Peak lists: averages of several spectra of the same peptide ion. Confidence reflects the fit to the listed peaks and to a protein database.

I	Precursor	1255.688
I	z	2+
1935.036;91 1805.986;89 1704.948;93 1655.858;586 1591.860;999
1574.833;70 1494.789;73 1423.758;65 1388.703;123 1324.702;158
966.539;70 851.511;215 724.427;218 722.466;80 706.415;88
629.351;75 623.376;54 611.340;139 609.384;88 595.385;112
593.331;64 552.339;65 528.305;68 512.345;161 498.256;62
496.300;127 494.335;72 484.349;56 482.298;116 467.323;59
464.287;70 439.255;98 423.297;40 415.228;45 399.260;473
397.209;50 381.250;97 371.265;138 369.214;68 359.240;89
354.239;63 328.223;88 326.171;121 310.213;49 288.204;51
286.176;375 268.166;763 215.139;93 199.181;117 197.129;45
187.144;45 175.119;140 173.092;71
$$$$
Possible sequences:
  ATLLIETLPAVFQM[Oxidation]DEILHALR [99%]
Modified residues: oxidation on M14
Molecular formula: C114H188N28O33S
Theoretical neutral mass: 2509.3614 Da
Intensity explained: 79%
Protein's organism: Escherichia coli
Order not fixed by the main ion series: A1-T2, E6-L8, P9-V11, F12-M14
Identified fragments:
ion	m/z
b2	173.092
y1	175.119
int. TL-CO	187.144
int. TL-H2O	197.129
int. TL	215.139
b3-H2O	268.166
b3	286.176
y2	288.204
int. TLL-H2O	310.213
int. TLL	328.223
y3	359.240
a4	371.265
b4-H2O	381.250
b4	399.260
int. PAVF	415.228
a5	484.349
b5-H2O	494.335
y4	496.300
b5	512.345
y5	609.384
b6-H2O	623.376
y6	722.466
b7-H2O	724.427
y7	851.511
y8	966.539
y11-CH4SO	1324.702
y11	1388.703
y12-CH4SO	1423.758
y13-CH4SO	1494.789
y14-CH4SO	1591.860
y14	1655.858
y15-CH4SO	1704.948
y16-CH4SO	1805.986
y17-CH4SO	1935.036

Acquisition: The biological source of the sample is Escherichia coli. Fragmentation method: HCD.